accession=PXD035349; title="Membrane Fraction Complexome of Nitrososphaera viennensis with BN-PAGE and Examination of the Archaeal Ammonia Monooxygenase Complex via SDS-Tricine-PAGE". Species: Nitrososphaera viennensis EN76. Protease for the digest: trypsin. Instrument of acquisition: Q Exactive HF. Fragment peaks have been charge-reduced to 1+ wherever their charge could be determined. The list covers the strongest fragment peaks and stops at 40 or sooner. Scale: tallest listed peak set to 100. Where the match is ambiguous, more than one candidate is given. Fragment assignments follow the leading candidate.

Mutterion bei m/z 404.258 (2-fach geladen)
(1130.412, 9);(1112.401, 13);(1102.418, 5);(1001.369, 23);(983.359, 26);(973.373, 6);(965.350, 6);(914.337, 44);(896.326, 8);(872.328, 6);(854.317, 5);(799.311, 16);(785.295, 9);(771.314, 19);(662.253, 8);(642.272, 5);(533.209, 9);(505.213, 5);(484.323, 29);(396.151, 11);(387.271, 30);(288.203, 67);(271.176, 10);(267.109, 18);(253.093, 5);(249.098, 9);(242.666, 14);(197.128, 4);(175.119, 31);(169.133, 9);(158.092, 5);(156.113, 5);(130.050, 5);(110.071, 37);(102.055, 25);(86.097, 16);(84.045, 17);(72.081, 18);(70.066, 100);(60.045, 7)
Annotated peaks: {"70.066": "imm. P", "72.081": "imm. V", "86.097": "imm. L/I", "110.071": "imm. H"}
Best hit: LLVTHPK
Confidence in the match: tentative
Other contenders: nothing close